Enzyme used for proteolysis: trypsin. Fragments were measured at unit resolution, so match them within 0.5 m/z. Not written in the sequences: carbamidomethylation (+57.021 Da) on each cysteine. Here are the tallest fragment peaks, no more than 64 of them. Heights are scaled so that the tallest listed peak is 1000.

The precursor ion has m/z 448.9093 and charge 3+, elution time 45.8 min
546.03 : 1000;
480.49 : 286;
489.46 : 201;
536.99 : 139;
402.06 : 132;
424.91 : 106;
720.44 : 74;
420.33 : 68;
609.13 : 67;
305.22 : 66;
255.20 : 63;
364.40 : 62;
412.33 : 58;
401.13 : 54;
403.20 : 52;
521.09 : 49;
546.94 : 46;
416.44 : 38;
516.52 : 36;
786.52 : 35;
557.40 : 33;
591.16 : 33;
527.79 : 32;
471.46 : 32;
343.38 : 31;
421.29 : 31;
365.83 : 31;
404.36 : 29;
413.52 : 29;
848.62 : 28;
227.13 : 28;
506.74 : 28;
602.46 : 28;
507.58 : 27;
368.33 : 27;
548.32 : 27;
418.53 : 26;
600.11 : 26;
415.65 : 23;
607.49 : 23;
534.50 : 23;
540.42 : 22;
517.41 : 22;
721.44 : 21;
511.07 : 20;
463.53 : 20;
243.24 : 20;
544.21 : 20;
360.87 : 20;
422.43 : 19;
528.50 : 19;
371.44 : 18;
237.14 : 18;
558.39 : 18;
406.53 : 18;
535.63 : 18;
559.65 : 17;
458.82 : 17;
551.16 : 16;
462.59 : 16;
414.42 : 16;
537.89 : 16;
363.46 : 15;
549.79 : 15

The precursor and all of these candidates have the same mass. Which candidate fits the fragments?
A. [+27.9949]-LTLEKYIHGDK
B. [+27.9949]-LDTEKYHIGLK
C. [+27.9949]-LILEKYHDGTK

The peptide is [+27.9949]-LILEKYHDGTK (C). Matching b and y ions: 3 for A, 3 for B and 15 for C.

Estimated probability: 85%
Assigned peaks: 546.03 y9++; 480.49 y8-H2O++; 489.46 y8++; 536.99 y9-H2O++; 402.06 y10+++; 424.91 y7++; 720.44 y6+; 420.33 y4+; 305.22 y3+; 255.20 b2+; 557.40 y5+; 848.62 y7+; 602.46 y10++; 368.33 b3+; 607.49 b5-H2O+; 721.44 y6+ isotope